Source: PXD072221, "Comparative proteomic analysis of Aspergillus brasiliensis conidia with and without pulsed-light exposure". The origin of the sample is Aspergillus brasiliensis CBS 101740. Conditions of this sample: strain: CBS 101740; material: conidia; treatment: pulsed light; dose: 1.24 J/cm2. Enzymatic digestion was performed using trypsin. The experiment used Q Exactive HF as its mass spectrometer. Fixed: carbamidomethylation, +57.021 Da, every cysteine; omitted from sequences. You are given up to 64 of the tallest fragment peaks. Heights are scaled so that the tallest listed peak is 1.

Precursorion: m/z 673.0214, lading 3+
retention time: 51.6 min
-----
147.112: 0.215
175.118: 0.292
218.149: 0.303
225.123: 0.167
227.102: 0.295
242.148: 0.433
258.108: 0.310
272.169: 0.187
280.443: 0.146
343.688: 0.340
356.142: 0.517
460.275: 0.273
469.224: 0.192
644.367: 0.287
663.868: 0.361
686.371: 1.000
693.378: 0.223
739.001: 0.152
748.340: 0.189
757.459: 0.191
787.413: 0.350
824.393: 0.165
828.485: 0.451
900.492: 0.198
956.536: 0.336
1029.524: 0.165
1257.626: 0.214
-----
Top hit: IQENFKEVELTPEEIAK, firm, 99%
Mods: none
Molecular formula: C90H145N21O31
Precursor error: +0.4 ppm
Matched intensity: 61%
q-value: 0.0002
Protein: D-xylose reductase [NAD(P)H] (ASPBRDRAFT_141363, A0A1L9V0P7)
Residues: 277-293
Protein's organism: Aspergillus brasiliensis
Precursor neutral mass: 2016.042 Da
Residues the ladder does not order: I1-Q2, E3-F5, K6-E9, P12-E13, E14-I15
Fragment annotation:
ion	m/z
y6	686.371
internal-PEE	356.142
b2	242.148
y7	787.413
y6 2+	343.688
internal-QE	258.108
y2	218.149
internal-PE	227.102
y4	460.275
y12 2+	693.378
y1	147.112
y8	900.492
internal-PEEI	469.224
b2-NH3	225.123